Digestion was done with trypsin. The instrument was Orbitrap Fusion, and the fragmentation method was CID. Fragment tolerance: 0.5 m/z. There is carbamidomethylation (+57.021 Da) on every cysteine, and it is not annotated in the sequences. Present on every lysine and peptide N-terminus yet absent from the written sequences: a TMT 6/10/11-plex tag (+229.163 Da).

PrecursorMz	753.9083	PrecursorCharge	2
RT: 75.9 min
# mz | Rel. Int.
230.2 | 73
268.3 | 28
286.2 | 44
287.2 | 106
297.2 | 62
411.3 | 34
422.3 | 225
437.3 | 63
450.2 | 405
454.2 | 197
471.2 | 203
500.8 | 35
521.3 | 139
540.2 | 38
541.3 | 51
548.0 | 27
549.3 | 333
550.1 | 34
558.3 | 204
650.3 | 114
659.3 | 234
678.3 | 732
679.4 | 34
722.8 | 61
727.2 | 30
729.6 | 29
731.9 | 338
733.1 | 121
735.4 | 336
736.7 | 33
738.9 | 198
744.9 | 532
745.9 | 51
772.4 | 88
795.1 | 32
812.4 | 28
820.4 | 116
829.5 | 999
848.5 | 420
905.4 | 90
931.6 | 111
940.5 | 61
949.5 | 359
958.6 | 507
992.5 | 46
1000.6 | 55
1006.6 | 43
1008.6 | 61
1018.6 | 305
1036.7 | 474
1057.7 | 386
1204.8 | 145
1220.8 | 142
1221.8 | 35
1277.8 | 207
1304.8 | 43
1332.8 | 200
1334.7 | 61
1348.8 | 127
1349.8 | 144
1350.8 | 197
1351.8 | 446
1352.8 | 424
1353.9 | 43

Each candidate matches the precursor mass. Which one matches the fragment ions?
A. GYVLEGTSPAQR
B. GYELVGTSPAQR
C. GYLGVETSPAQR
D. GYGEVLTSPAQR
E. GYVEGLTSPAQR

E. The b and y ions that match come to 14 for A, 12 for B, 12 for C, 16 for D and 18 for E.

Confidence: confident, 99%
Ions assigned:
286.2,y2-NH3
287.2,b1
422.3,a2
450.2,b2
454.2,y4-NH3
471.2,y4
521.3,a3
540.2,y5-H2O
541.3,y5-NH3
549.3,b3
558.3,y5
650.3,a4
659.3,y6
678.3,b4
679.4,b4 13C
735.4,b5
744.9,p-H2O²⁺
772.4,y7
812.4,y8-NH3
820.4,a6
829.5,y8
848.5,b6
931.6,b7-H2O
940.5,y9-H2O
949.5,b7
958.6,y9
1008.6,a8
1018.6,b8-H2O
1036.7,b8
1057.7,y10
1204.8,b10
1220.8,y11
1221.8,y11 13C
1304.8,a11
1332.8,b11